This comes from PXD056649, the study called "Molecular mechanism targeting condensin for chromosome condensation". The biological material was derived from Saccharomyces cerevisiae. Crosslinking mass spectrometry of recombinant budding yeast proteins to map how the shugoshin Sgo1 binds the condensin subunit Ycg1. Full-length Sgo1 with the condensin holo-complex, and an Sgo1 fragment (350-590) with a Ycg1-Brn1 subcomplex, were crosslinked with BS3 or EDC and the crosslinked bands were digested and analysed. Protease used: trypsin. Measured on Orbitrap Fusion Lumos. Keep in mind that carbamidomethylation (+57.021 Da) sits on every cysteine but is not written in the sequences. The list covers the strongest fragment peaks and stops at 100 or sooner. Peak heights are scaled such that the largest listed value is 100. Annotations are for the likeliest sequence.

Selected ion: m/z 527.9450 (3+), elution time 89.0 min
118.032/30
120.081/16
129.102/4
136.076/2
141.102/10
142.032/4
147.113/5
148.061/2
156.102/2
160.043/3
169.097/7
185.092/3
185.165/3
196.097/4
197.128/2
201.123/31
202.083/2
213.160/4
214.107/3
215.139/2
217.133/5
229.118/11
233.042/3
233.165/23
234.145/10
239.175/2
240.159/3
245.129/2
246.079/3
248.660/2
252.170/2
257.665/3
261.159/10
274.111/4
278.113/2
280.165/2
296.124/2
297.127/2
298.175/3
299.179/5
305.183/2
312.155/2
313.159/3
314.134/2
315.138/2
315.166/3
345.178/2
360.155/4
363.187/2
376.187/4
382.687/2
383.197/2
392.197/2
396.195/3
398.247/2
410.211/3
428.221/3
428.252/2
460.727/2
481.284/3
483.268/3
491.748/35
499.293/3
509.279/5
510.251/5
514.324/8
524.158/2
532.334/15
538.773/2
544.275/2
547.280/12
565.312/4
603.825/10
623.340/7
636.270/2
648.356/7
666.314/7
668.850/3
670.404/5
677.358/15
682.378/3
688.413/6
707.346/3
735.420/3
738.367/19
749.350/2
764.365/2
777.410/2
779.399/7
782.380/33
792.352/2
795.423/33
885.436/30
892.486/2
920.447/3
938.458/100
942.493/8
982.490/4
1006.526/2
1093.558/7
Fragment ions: 147.113: y1 +K; 261.159: y2 +N; 392.197: y3 +M; 666.314: y5 +HH; 779.399: y6 +I; 892.486: y7 +I; 1006.526: y8 +N; 1093.558: y9 +S; 547.280: y9++; 603.825: y10++ +I; 677.358: y11++ +F; 229.118: b2 +DL; 376.187: b3 +F; 129.102: y1-H2O; 538.773: y9-NH3++; 668.850: y11-NH3++; 201.123: a2; 315.166: ISN internal; 428.252: ISNI internal; 120.081: imm. F
Shortlist:
1) DLFISNIIHHMNK [firm, 99%]
Elemental formula: C71H112N20O19S
Calculated mass: 1580.8133 Da
Error: -0.1 ppm
Bonds covered: 10 of 12
Source protein: SAGA complex/NuA4 acetyltransferase complex subunit TRA1 (TRA1, P38811)
Residues: 2001-2013
Organism: Saccharomyces cerevisiae
Observed mass: 1580.813 Da
Order not fixed by the main ion series: D1-L2